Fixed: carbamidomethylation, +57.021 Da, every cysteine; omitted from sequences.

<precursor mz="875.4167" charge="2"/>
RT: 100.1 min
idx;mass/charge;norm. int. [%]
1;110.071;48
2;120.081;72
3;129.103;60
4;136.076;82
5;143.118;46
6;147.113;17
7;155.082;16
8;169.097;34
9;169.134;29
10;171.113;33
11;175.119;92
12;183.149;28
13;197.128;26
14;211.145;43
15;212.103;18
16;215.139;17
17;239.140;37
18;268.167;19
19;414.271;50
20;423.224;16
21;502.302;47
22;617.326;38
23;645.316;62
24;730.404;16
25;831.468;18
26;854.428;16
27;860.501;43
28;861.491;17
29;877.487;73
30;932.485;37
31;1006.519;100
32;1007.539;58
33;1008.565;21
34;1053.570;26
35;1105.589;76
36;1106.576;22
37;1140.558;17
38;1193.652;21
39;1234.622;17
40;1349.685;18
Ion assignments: 175.12: y1 +R, 502.30: y4 +LVD, 617.33: y5 +D, 730.40: y6 +L, 877.49: y7 +F, 1006.52: y8 +E, 1105.59: y9 +V, 1234.62: y10 +E, 1349.69: y11 +D, 171.11: b2 +GL, 143.12: a2, 120.08: imm(F)
Best candidate: GLDDDEVEFLDLVDR, very high, 99%
Error: +4.8 ppm | Matched intensity: 41% | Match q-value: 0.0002 | Source protein: Protein FAM192A (LOC726096, A0A7M7MV34) | Species: Apis mellifera | Precursor neutral mass: 1748.819 Da | Stretches of unproven order: G1-L2, L12-D14

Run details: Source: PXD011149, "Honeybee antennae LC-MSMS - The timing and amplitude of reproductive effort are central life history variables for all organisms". The sample was sourced from Apis mellifera. The study asks why honey bees selected for royal jelly production raise far more queens, focusing on sensory differences in nurse bees. Antennal proteomes of nurse bees from unselected Italian bees and royal jelly bees (3 colonies each) were compared by label-free quantification. The digestion used trypsin. Instrument: Q Exactive.